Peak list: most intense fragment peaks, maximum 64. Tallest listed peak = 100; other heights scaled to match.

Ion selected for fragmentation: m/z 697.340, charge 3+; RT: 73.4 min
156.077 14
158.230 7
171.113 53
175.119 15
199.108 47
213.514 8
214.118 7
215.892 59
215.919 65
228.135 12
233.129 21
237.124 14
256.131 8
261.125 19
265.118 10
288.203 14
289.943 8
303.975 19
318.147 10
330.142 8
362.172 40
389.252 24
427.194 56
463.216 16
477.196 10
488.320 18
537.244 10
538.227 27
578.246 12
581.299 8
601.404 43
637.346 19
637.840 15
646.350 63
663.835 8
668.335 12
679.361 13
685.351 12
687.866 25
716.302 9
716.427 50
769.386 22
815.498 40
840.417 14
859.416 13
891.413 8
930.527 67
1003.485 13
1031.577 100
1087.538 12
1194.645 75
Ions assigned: y1+ +H 156.077 | y3+ +SS 330.142 | y4+ +P 427.194 | y6+ +IQ 668.335 | y7+ +T 769.386 | y8+ +A 840.417 | y9+ +Y 1003.485 | b9+ 859.416 | b11+ +VE 1087.538 | y5-H2O+ 537.244 | y5-NH3+ 538.227 | y12-H2O++ 663.835 | b3-H2O+ 256.131
Top hit: SSVQTAGDLVEYATIQPSSH
Certainty: 90%
Mods: none
Molecular formula: C89H140N24O34
Precursor neutral mass: 2088.998 Da
Probable second peptide in the scan: TPYTDVDLVTIR, 2+, precursor 696.87. Ions: y1+ 175.119 | b2+ 199.108 | y2+ 288.203 | b3+ 362.172 | y3+ 389.252 | b4+ 463.216 | y4+ 488.320 | b5+ 578.246 | y5+ 601.404 | y6+ 716.427 | y7+ 815.498 | y8+ 930.527 | y9+ 1031.577 | y10+ 1194.645

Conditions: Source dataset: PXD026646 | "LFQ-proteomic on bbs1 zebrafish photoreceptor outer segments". Material from Danio rerio was analysed. Experimental condition: material: photoreceptor outer segments (retina); genotype: bbs1 knockout; time: adult, 5 months; extract: sucrose gradient enriched outer segments. Enzyme: trypsin. The instrument in this experiment was Q Exactive HF; ions were fragmented by HCD.